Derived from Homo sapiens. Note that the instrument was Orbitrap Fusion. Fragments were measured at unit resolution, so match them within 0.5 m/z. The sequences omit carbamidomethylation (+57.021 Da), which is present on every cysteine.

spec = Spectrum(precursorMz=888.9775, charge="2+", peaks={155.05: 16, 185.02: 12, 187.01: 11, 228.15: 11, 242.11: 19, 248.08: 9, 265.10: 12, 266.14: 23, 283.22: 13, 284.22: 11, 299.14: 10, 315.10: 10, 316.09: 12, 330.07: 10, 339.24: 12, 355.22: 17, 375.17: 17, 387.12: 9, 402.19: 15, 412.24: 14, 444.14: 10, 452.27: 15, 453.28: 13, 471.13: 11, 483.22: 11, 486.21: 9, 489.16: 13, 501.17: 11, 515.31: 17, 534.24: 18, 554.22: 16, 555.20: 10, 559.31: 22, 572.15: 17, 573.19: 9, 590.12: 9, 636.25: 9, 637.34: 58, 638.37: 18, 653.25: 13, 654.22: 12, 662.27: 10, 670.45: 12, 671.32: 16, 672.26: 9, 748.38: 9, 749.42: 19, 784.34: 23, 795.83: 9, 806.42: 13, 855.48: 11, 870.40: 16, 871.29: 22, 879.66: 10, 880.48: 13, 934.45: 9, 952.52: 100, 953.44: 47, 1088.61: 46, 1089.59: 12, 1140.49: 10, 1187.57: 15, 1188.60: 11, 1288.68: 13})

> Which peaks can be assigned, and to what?
y(1) +K(+8): 155.05
y(2) +Q: 283.22
y(4) +GL: 453.28
y(6) +PS: 637.34
y(7) +F: 784.34
y(8) +A: 855.48
y(9) +P: 952.52
y(10) +K(+8): 1088.61
y(11) +V: 1187.57
y(12) +T: 1288.68
b(2) +AD: 187.01
b(5) +SNT: 489.16
b(6) +T: 590.12
b(11): 1140.49
y(2)-H2O: 265.10
y(2)-NH3: 266.14
y(9)-H2O: 934.45
b(5)-H2O: 471.13
b(6)-H2O: 572.15
b(7)-H2O: 671.32
y(6) isotope: 638.37
y(9) isotope: 953.44
y(10) isotope: 1089.59
y(11) isotope: 1188.60

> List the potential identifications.
ADSNTTVK(+8)PAFPSGLQK(+8)
Assignment confidence: 99%
Runners-up: none in contention